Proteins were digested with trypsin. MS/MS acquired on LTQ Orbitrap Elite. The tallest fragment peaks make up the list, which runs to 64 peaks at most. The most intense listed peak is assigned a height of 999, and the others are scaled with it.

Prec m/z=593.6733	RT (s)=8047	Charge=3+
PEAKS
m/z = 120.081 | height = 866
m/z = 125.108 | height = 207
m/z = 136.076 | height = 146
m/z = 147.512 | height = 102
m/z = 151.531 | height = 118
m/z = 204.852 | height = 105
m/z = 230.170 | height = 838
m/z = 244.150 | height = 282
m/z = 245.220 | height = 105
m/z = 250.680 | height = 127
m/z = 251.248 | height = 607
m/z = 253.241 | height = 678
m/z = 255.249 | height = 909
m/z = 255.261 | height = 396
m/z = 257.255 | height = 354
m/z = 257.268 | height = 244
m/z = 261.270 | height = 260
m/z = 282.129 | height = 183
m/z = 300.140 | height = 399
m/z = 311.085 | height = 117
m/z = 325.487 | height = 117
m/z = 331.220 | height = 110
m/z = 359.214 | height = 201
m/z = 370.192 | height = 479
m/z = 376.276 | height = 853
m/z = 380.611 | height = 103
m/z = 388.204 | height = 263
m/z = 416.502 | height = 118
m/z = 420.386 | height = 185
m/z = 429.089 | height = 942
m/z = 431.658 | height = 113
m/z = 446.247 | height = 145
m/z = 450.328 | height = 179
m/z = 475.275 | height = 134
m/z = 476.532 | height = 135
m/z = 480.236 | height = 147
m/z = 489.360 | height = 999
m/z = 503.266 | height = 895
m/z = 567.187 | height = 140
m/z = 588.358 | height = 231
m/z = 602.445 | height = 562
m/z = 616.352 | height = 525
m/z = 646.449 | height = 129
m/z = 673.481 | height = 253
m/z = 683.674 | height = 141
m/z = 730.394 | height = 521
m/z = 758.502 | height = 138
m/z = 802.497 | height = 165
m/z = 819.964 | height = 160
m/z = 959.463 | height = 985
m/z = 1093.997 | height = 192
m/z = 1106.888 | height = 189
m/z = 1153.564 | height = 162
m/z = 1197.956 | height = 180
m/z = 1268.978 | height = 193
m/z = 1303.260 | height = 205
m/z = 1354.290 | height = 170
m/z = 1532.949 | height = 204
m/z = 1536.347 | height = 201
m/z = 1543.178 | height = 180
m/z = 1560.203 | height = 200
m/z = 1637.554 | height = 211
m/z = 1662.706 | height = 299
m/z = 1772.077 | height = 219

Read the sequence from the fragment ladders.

Charge 3+ and m/z 593.6733 put the neutral mass of the precursor at 1777.998 Da.

From the C-terminus, the y series, with water plus one proton (19.018) as its origin:
y1 376.276: +357.258 = K(+229.16)
y2 489.360: +113.084 = L/I
y3 602.445: +113.085 = L/I
y4 673.481: +71.036 = A
Interval from the last y ion to the full peptide (MH+): 1105.52 = a gap of unknown composition

b series (read from the N-terminus; start 1.007, a proton):
b1 359.214: +358.207 = E with the terminal +229.16
b2 446.247: +87.033 = S
b3 503.266: +57.019 = G
b4 616.352: +113.086 = L/I
b5 730.394: +114.042 = N
b7 959.463: +229.069 = a gap that may be D + N (this step gives no order)

b 959.463 plus y 673.481 differs from the neutral mass plus two protons by 147.07 = F

Result: [+229.1629]-ESGLN[229.069]FALLK[+229.1629], incomplete where a mass is shown. I and L are not distinguished.

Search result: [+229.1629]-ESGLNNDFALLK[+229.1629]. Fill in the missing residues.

ND weighs 229.070, for the gap of 229.069.
The peptide's calculated mass is 1777.998 Da.

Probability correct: 0.99
Matched peaks: 376.276 [y1] | 489.360 [y2] | 602.445 [y3] | 673.481 [y4] | 359.214 [b1] | 446.247 [b2] | 503.266 [b3] | 616.352 [b4] | 730.394 [b5] | 959.463 [b7] | 331.220 [a1] | 475.275 [a3] | 588.358 [a4] | 120.081 [imm(F)] | 230.170 [tag ion]